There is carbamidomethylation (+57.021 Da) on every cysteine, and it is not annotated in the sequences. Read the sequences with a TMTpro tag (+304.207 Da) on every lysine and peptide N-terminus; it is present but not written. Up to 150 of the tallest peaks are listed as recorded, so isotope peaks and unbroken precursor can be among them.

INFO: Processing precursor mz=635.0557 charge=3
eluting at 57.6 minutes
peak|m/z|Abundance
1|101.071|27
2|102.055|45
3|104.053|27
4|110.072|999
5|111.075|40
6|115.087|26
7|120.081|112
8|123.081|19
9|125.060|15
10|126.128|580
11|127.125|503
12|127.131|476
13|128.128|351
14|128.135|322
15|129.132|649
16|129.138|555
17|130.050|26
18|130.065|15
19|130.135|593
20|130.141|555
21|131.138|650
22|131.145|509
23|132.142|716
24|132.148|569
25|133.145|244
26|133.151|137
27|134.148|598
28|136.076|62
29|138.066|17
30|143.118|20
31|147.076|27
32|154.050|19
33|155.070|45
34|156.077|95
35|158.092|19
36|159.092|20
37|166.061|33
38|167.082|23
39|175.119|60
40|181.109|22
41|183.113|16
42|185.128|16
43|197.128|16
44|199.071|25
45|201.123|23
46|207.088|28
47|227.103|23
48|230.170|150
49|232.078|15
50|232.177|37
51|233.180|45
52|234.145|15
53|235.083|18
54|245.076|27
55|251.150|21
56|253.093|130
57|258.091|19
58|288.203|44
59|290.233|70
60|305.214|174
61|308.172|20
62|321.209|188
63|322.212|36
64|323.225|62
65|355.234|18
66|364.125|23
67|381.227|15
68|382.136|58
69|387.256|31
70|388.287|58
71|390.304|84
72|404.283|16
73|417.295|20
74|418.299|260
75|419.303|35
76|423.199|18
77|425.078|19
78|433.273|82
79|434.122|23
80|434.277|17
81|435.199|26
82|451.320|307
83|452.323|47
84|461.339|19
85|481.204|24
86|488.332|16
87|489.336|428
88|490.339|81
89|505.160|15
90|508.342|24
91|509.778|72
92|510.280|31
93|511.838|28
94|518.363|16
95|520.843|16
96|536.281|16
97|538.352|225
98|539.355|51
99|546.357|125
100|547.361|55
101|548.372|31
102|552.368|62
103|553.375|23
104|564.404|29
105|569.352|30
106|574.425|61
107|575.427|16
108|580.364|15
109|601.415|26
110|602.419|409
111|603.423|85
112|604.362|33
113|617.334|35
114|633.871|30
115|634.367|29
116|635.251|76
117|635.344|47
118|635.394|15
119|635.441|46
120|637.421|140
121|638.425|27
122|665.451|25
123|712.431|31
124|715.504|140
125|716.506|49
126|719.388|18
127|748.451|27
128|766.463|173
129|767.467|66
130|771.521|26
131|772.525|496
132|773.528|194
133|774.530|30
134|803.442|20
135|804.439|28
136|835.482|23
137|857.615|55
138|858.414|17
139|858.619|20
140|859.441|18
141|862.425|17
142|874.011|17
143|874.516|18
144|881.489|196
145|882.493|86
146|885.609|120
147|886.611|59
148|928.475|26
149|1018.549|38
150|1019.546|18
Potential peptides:
1) LAILGIHN(deam)EVSK, 0.99
Modifications: deamidation on N8
Molecular formula: C74[13C]14H149N17[15N]4O24
Theoretical neutral mass: 1902.1435 Da
Mass error: +0.9 ppm
Share of listed intensity explained: 83%
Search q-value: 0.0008
Taxon: Homo sapiens
Stretches of unproven order: none
Labelled peaks: 451.320 y1 +K, 538.352 y2 +S, 637.421 y3 +V, 766.463 y4 +E, 881.489 y5 +N(deam), 1018.549 y6 +H, 509.778 y6^2+, 418.299 b1 +L, 489.336 b2 +A, 602.419 b3 +I, 715.504 b4 +L, 772.525 b5 +G, 885.609 b6 +I, 511.838 b7^2+ +H, 569.352 b8^2+ +N(deam), 748.451 y4-H2O, 390.304 a1, 461.339 a2, 574.425 a3, 857.615 a6, 185.128 internal-AI, 245.076 internal-N(deam)E, 251.150 internal-IH, 253.093 internal-HN(deam), 308.172 internal-GIH, 355.234 internal-AILG, 364.125 internal-HN(deam)E-H2O, 382.136 internal-HN(deam)E, 423.199 internal-GIHN(deam), 481.204 internal-HN(deam)EV, 102.055 imm(E), 110.072 imm(H), 305.214 cleaved tag, 126.128 tag reporter, 127.125 tag reporter, 127.131 tag reporter, 128.128 tag reporter, 128.135 tag reporter, 129.132 tag reporter, 129.138 tag reporter, 130.135 tag reporter, 130.141 tag reporter, 131.138 tag reporter, 131.145 tag reporter, 132.142 tag reporter, 132.148 tag reporter, 133.145 tag reporter, 133.151 tag reporter, 134.148 tag reporter, 111.075 imm(H) isotope, 419.303 b1 isotope, 452.323 y1 isotope, 490.339 b2 isotope, 510.280 y6^2+ isotope, 539.355 y2 isotope, 575.427 a3 isotope, 603.423 b3 isotope, 638.425 y3 isotope, 716.506 b4 isotope, 767.467 y4 isotope, 773.528 b5 isotope, 774.530 b5 2nd isotope, 858.619 a6 isotope, 882.493 y5 isotope, 886.611 b6 isotope, 1019.546 y6 isotope

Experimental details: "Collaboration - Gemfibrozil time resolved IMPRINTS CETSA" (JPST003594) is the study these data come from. Species of origin: Homo sapiens. The sample: strain: PC3; fraction: 18. The protease used was trypsin. Tandem mass spectra were obtained on Q Exactive by means of HCD fragmentation.